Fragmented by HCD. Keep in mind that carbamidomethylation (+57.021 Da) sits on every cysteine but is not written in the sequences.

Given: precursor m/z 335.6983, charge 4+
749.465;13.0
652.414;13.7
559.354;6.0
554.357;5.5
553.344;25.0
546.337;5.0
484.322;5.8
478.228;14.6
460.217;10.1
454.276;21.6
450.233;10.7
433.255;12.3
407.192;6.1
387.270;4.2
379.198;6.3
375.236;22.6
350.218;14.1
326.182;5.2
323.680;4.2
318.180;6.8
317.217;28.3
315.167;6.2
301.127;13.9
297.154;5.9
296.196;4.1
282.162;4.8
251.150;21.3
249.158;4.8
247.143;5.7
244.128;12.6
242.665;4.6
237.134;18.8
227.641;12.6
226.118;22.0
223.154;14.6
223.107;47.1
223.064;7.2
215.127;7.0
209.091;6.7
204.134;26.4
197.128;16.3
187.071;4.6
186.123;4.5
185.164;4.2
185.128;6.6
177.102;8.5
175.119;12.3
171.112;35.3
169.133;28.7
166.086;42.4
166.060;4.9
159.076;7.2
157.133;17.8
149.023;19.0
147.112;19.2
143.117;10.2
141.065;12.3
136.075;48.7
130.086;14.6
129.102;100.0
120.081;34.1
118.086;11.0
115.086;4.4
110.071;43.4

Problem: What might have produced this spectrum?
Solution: LADKYPVVHIGK
ID confidence: 99%

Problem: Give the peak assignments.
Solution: [(129.102, "y1-H2O+"), (136.075, "immonium Y"), (110.071, "immonium H"), (317.217, "y3+"), (204.134, "y2+"), (553.344, "y5+"), (375.236, "y7++"), (454.276, "y4+"), (147.112, "y1+"), (157.133, "a2+"), (478.228, "internal ADKY"), (130.086, "y1-NH3+"), (350.218, "internal VHI"), (652.414, "y6+"), (749.465, "y7+"), (227.641, "y4++"), (433.255, "internal PVVH"), (185.128, "b2+"), (315.167, "internal ADK"), (407.192, "internal DKY"), (546.337, "internal PVVHI"), (186.123, "y2-H2O+"), (296.196, "internal PVV")]

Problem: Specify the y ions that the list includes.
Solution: y1, y2, y3, y4, y5, y6 and y7.

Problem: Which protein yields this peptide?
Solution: Procollagen-lysine,2-oxoglutarate 5-dioxygenase 2 (PLOD2, O00469), residues 150 to 161.

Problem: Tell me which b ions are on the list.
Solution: b2.